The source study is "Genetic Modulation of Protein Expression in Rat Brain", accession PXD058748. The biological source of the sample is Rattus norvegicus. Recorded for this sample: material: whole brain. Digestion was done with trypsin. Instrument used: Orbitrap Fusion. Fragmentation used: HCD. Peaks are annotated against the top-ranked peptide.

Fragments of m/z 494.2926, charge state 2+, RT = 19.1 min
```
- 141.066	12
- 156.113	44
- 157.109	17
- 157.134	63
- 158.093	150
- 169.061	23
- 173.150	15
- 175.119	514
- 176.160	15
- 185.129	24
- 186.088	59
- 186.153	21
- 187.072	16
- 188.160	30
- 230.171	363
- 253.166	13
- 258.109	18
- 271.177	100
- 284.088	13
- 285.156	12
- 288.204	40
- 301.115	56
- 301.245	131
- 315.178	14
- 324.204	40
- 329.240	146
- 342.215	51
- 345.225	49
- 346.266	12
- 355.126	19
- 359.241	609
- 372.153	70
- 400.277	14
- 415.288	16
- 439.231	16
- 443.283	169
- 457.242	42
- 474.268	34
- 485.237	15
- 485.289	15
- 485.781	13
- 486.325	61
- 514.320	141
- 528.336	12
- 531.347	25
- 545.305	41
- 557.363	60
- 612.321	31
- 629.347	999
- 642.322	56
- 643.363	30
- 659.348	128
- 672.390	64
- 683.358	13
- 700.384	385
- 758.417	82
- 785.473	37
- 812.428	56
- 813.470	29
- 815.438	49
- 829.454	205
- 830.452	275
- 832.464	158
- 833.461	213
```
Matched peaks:
y1 +R: 175.119
y2 +L: 288.204
y3 +A: 359.241
y4 +D: 474.268
y5 +A: 545.305
y6 +N: 659.348
b1 +[TMT6plex]-V: 329.240
b2 +N: 443.283
b3 +A: 514.320
b4 +D: 629.347
b5 +A: 700.384
b6 +L: 813.470
y1-H2O: 157.109
y1-NH3: 158.093
y2-NH3: 271.177
y3-NH3: 342.215
y4-NH3: 457.242
y6-NH3: 642.322
b4-NH3: 612.321
b5-NH3: 683.358
a1: 301.245
a2: 415.288
a3: 486.325
a5: 672.390
a6: 785.473
p-H2O++: 485.289
p-NH3++: 485.781
int(AL-CO): 157.134
int(AL): 185.129
int(NA): 186.088
int(AD): 187.072
int(ADA): 258.109
int(NAD): 301.115
int(NADA): 372.153
whole tag: 230.171
Suggested sequence: [TMT6plex]-VNADALR
Confidence in the match: firm
Elemental formula: C39[13C]4H75N12[15N]O13 | Precursor error: -0.5 ppm | Matched intensity: 75% | Bonds covered: 6 of 6 | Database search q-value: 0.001 | Taxon: Rattus norvegicus | Measured neutral mass: 986.571 Da | Order not shown by the fragments: none